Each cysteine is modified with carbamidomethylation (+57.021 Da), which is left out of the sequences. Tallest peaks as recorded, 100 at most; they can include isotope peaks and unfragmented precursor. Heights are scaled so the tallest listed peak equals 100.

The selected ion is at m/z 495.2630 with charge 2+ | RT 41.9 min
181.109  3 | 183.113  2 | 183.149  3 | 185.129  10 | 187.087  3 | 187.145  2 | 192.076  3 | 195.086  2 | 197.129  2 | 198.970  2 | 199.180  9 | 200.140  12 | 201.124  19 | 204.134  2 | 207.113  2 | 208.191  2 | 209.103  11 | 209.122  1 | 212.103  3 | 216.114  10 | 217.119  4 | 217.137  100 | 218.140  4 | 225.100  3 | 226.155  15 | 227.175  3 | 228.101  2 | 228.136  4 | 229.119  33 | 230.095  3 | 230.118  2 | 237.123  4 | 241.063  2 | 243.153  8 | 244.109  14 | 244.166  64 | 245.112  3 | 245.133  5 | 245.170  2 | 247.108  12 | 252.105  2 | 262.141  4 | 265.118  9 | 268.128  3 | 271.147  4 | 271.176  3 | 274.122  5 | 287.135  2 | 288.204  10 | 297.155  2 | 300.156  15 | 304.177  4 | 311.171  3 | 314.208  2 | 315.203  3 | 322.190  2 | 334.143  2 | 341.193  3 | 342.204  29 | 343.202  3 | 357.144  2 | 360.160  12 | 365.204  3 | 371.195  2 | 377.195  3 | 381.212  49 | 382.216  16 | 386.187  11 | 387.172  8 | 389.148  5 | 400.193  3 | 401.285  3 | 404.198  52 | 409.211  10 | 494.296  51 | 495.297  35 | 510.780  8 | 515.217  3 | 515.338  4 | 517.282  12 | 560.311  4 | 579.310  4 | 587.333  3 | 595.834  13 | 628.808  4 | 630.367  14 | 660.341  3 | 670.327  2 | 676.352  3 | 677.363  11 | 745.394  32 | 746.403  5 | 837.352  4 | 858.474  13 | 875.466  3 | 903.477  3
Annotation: 244.17 is y2 +PK, 404.20 is y3 +C, 517.28 is y4 +I, 630.37 is y5 +L, 745.39 is y6 +D, 858.47 is y7 +L, 245.13 is b2 +ML, 360.16 is b3 +D, 226.16 is y2-H2O, 386.19 is y3-H2O, 387.17 is y3-NH3, 217.14 is a2, 342.20 is internal-LDL, 218.14 is a2 isotope, 245.17 is y2 isotope, 746.40 is y6 isotope
Shortlist:
- MLDLICPK | 0.99
Calculated monoisotopic mass: 988.5086 Da; Explained intensity: 41%; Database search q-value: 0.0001; Neutral mass: 988.511 Da; Order not fixed by the main ion series: P7-K8

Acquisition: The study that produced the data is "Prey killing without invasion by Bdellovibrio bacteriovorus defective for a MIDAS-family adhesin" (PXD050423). Experimental condition: organism: Escherichia coli prey with Bdellovibrio bacteriovorus predator; strain: B. bacteriovorus HD100 Δbd0875 on E. coli S17-1; material: empty bdelloplasts enriched by Percoll gradient; genotype: predator deletion of bd0875 (MIDAS adhesin). Digestion: trypsin. Instrument: Q Exactive (fragmentation by HCD).